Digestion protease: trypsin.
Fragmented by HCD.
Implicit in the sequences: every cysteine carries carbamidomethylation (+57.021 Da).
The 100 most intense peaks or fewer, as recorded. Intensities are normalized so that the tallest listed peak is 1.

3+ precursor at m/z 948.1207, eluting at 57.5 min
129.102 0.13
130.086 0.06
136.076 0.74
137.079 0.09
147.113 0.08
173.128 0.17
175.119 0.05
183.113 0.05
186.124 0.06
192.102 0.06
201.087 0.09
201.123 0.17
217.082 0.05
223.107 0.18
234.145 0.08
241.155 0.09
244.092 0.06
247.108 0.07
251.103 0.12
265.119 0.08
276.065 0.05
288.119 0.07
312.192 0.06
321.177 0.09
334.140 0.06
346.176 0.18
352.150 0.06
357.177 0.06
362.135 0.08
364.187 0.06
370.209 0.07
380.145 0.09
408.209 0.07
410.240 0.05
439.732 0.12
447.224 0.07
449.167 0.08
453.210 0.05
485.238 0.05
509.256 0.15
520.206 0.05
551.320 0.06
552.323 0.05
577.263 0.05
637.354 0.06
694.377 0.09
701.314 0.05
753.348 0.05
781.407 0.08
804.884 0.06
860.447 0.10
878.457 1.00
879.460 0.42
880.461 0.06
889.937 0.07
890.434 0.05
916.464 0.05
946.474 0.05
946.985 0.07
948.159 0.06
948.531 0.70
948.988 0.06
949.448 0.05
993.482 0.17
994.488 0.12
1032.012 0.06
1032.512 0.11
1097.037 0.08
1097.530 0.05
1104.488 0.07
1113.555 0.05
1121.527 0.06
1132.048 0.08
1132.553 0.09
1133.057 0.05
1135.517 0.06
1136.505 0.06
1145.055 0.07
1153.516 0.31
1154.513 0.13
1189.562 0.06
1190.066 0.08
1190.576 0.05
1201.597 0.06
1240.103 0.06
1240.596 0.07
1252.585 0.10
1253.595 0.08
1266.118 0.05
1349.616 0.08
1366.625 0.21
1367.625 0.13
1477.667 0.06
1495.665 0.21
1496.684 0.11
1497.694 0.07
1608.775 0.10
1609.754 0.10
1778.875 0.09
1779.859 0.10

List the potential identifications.
* ISYTDAEGNLGLLENVCDPSGKTSSSK [near certain]

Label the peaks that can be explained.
[(147.113, "y1 +K"), (234.145, "y2 +S"), (321.177, "y3 +S"), (408.209, "y4 +S"), (509.256, "y5 +T"), (637.354, "y6 +K"), (694.377, "y7 +G"), (781.407, "y8 +S"), (878.457, "y9 +P"), (439.732, "y9++"), (993.482, "y10 +D"), (1153.516, "y11 +C"), (577.263, "y11++"), (1252.585, "y12 +V"), (1366.625, "y13 +N"), (1495.665, "y14 +E"), (804.884, "y15++ +L"), (1778.875, "y17 +GL"), (889.937, "y17++"), (946.474, "y18++ +L"), (1032.012, "y20++ +GN"), (1132.048, "y22++ +AE"), (1189.562, "y23++ +D"), (201.123, "b2 +IS"), (364.187, "b3 +Y"), (129.102, "y1-H2O"), (130.086, "y1-NH3"), (860.447, "y9-H2O"), (1135.517, "y11-H2O"), (1349.616, "y13-NH3"), (1477.667, "y14-H2O"), (183.113, "b2-H2O"), (346.176, "b3-H2O"), (447.224, "b4-H2O"), (1104.488, "b11-NH3"), (173.128, "a2"), (186.124, "internal GK"), (201.087, "internal AE"), (217.082, "internal TD"), (223.107, "internal SY-CO"), (244.092, "internal EN"), (247.108, "internal YT-H2O"), (251.103, "internal SY"), (265.119, "internal YT"), (276.065, "internal CD"), (288.119, "internal TDA"), (334.140, "internal SYT-H2O"), (352.150, "internal SYT"), (357.177, "internal LEN"), (362.135, "internal YTD-H2O"), (370.209, "internal PSGK"), (380.145, "internal YTD"), (136.076, "Imm-Y"), (137.079, "Imm-Y isotope"), (879.460, "y9 isotope"), (880.461, "y9 2nd isotope"), (890.434, "y17++ isotope"), (994.488, "y10 isotope"), (1032.512, "y20++ isotope"), (1132.553, "y22++ isotope"), (1133.057, "y22++ 2nd isotope"), (1154.513, "y11 isotope"), (1190.066, "y23++ isotope"), (1190.576, "y23++ 2nd isotope"), (1253.595, "y12 isotope"), (1367.625, "y13 isotope")]